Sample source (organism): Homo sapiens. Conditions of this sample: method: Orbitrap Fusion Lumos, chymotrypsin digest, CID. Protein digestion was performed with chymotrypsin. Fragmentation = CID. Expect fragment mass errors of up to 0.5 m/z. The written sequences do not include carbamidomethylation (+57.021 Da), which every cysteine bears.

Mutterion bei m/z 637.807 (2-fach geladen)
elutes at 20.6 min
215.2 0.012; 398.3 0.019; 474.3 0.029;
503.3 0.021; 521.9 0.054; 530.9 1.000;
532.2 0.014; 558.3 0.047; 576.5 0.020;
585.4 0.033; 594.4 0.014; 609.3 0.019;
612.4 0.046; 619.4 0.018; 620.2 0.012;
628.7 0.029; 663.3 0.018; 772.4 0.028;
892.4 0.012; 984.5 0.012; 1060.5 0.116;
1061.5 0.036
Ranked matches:
1. TLPATQCPDGKS - 0.99
PTMs: only the fixed ones | Calculated monoisotopic mass: 1273.5973 Da | Share of listed intensity explained: 87% | Cleavages seen: 5 of 11 | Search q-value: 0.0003 | Observed mass: 1273.599 Da | Termini: one end was not made by the enzyme | Residues whose order the peaks leave open: T1-L2, P3-Q6, P8-D9, G10-K11
Peaks accounted for: b2 at 215.2, y5 at 503.3, y10-H2O^2 at 521.9, y10^2 at 530.9, b11^2 at 585.4, b6-H2O at 594.4, b6 at 612.4, precursor-H2O^2 at 628.7, b7 at 772.4, b9 at 984.5, y10 at 1060.5, y10 13C at 1061.5